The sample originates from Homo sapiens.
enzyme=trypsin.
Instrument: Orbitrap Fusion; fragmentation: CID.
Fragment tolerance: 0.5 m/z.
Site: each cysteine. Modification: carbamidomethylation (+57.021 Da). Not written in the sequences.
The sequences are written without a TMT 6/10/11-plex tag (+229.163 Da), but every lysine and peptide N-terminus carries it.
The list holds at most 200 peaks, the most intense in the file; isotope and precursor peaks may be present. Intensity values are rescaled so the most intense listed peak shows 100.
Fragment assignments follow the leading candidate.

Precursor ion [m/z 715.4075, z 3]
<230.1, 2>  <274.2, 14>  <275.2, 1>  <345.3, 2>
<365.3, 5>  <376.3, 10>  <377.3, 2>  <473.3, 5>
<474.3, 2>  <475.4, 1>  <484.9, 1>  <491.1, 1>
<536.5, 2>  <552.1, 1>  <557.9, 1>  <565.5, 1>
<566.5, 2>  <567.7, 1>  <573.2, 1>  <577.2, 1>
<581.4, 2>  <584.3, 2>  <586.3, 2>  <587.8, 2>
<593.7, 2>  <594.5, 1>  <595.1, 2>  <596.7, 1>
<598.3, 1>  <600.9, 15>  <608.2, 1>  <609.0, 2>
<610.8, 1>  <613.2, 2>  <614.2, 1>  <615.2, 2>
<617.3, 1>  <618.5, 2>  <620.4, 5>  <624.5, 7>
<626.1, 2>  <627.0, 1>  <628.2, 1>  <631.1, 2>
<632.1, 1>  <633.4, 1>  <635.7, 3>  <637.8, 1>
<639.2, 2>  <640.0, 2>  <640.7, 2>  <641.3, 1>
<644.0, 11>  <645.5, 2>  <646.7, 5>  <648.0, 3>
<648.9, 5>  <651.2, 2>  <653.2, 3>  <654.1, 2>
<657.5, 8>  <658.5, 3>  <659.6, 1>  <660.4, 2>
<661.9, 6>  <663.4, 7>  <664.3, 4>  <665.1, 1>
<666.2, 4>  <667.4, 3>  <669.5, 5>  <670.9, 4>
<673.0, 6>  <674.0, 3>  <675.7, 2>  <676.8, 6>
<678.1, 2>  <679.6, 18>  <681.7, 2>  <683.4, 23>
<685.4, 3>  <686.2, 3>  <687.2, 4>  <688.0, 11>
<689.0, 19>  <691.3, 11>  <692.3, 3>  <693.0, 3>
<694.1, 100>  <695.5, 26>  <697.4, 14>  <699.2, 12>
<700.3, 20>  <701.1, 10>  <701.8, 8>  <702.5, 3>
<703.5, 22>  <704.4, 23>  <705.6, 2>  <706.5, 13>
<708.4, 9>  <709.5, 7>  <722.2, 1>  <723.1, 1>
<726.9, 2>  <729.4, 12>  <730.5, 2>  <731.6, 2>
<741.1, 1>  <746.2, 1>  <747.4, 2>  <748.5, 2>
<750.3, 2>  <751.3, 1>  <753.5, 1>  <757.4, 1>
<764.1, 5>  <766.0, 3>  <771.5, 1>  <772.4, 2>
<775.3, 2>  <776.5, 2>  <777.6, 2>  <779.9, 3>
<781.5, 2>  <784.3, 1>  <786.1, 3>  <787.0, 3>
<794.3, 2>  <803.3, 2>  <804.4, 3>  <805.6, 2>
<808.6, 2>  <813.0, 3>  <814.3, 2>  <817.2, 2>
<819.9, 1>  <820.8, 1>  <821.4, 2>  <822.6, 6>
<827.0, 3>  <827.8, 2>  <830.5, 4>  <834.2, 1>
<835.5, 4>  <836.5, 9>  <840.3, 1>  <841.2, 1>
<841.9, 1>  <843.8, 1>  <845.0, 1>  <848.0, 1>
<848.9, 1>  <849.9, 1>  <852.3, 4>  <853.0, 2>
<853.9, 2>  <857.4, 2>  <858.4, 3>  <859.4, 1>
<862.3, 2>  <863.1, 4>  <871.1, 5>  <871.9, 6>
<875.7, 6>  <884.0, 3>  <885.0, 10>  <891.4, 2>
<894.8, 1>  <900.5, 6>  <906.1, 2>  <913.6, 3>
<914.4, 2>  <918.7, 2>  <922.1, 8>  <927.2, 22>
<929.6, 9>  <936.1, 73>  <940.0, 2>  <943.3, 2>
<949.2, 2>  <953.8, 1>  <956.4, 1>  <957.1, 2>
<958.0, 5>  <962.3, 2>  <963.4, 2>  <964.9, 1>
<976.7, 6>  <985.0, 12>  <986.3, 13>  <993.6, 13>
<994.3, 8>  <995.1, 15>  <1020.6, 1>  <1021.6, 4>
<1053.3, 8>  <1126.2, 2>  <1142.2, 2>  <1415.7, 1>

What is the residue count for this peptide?
A total of 14 residues.

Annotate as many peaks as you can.
y2 +VR 274.2 | y9++ 644.0 | y10++ +E 708.4 | y11++ +D 766.0 | y12++ +L 822.6 | y13++ +R 900.5 | y13+++ 600.9 | b1 +D 345.3 | b4 +RLD 729.4 | b5 +E 858.4 | b10++ 836.5 | b12++ +AE 936.1 | y6-H2O 683.4 | b12-H2O++ 927.2 | a2 473.3 | a6 929.6 | b4 M+1 730.5 | b5 M+1 859.4

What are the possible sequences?
DRLDEVKEQVAEVR [0.99]

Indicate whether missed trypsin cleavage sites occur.
2: after R2 and K7.